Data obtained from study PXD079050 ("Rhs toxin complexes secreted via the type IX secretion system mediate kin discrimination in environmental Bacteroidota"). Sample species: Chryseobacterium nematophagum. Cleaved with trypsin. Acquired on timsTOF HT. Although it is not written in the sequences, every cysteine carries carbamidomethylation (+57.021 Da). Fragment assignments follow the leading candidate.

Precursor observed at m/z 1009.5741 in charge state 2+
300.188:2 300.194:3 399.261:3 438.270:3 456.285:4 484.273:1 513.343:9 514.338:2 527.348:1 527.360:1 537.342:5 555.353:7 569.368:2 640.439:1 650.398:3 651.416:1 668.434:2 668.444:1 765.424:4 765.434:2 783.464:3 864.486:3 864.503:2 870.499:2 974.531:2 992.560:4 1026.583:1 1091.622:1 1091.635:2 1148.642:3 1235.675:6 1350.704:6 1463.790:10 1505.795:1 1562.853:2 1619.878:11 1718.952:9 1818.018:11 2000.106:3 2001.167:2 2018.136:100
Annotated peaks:
mz,ion
513.343,y5
650.398,y6 +H
765.424,y7 +D
864.486,y8 +V
992.560,y9 +Q
1091.622,y10 +V
1148.642,y11 +G
1235.675,y12 +S
1350.704,y13 +D
1463.790,y14 +L
1562.853,y15 +V
1619.878,y16 +G
1718.952,y17 +V
1818.018,y18 +V
300.194,b3 +TVV
399.261,b4 +V
456.285,b5 +G
555.353,b6 +V
668.434,b7 +L
783.464,b8 +D
870.499,b9 +S
1026.583,b11 +GV
1505.795,b15
974.531,y9-H2O
438.270,b5-H2O
537.342,b6-H2O
527.360,a6
640.439,a7
2018.136,p
Possible identities:
1. TVVVGVLDSGVQVDHPGLVK | 99%
Molecular formula: C90H152N24O28 | Calculated mass: 2017.1208 Da | Precursor error: +6.4 ppm | Cleavages seen: 14 of 19 | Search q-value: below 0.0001 | Protein's organism: Chryseobacterium nematophagum | Precursor neutral mass: 2017.134 Da | Order not shown by the fragments: T1-V2, P16-K20